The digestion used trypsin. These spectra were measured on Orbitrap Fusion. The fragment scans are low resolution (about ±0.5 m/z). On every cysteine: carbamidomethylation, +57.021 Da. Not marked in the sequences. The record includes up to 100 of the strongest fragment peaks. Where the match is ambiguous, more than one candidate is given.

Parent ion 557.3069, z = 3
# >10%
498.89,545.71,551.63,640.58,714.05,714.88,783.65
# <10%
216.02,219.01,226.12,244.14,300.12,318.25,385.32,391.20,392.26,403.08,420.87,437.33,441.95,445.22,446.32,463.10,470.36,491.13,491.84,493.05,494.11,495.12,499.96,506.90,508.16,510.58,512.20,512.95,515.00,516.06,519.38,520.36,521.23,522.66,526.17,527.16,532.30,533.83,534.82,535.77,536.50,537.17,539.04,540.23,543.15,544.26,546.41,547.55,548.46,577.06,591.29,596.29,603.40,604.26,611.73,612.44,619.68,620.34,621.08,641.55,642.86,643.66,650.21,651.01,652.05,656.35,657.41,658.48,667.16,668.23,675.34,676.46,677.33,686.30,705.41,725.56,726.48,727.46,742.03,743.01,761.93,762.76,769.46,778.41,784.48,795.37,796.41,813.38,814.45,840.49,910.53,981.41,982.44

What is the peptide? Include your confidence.
NEFGLLGVALHPQFK
How sure: firm

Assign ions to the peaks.
714.05 -> y13^2+, 640.58 -> y12^2+, 498.89 -> y9^2+ or b10-18^2+, 551.63 -> prec-18^3+, 546.41 -> y10-18^2+, 391.20 -> b3, 244.14 -> b2, 226.12 -> b2-18, 420.87 -> y7^2+, 392.26 -> b3 M+1